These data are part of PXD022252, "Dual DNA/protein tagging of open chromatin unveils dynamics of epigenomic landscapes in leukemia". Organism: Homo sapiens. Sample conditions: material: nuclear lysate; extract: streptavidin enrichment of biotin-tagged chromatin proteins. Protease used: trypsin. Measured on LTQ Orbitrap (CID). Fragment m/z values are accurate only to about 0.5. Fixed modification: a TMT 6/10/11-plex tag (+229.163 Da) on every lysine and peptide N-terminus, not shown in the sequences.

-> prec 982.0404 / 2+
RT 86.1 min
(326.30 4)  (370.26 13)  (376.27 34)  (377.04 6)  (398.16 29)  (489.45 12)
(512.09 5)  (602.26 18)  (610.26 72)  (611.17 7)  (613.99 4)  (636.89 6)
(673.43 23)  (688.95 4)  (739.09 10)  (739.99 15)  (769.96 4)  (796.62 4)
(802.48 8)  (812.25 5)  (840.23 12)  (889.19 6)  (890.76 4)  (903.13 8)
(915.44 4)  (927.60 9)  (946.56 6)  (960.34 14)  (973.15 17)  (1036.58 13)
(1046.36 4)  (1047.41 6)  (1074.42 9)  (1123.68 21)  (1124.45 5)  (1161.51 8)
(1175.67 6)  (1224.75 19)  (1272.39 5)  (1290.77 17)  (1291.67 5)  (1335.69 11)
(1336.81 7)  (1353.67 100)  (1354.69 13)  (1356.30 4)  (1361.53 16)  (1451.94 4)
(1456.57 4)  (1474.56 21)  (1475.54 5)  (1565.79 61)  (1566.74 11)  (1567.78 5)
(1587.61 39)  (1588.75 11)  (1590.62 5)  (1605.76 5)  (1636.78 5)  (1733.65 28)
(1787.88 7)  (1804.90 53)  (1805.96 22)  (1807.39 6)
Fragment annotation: 370.26 -> a(2), 376.27 -> y(1), 398.16 -> b(2), 489.45 -> y(2), 602.26 -> y(3), 610.26 -> b(4), 611.17 -> b(4) 13C, 673.43 -> y(4), 739.09 -> b(5), 802.48 -> y(5), 812.25 -> a(6), 840.23 -> b(6), 927.60 -> b(7), 973.15 -> precursor-H2O++, 1036.58 -> y(7), 1074.42 -> b(8), 1123.68 -> y(8), 1161.51 -> b(9), 1224.75 -> y(9), 1272.39 -> b(10)-H2O, 1290.77 -> b(10), 1291.67 -> b(10) 13C, 1335.69 -> y(10)-H2O, 1353.67 -> y(10), 1354.69 -> y(10) 13C, 1361.53 -> b(11), 1456.57 -> b(12)-H2O, 1474.56 -> b(12), 1475.54 -> b(12) 13C, 1565.79 -> y(12), 1566.74 -> y(12) 13C, 1587.61 -> b(13), 1588.75 -> b(13) 13C, 1636.78 -> y(13)
Best candidate: PAPDETSFSEALLK, probability 99%
Elemental formula: C83[13C]8H145N17[15N]2O28 | Error: -2.7 ppm | Protein match: Interleukin enhancer-binding factor 2 (ILF2, Q12905) | Neutral mass: 1962.066 Da | Residues whose order the peaks leave open: P3-D4